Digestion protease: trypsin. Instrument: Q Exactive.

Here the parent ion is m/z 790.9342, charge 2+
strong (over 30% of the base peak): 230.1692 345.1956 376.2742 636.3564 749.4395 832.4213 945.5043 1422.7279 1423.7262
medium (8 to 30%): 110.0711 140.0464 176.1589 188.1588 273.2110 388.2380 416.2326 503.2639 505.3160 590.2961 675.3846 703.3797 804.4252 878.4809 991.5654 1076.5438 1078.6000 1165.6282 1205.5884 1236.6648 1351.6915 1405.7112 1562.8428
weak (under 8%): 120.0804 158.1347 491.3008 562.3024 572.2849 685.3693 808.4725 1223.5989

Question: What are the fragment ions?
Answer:
230.1692	cleaved tag
345.1956	b1
376.2742	y1
388.2380	a2
416.2326	b2
503.2639	b3
505.3160	y2
562.3024	a4
572.2849	b4-H2O
590.2961	b4
636.3564	y3
675.3846	a5
685.3693	b5-H2O
703.3797	b5
749.4395	y4
804.4252	a6
832.4213	b6
878.4809	y5
945.5043	b7
991.5654	y6
1076.5438	b8
1078.6000	y7
1165.6282	y8
1205.5884	b9
1236.6648	y9

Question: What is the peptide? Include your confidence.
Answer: [TMT6plex]-DASSLEIMEK[TMT6plex]
Conf.: 0.99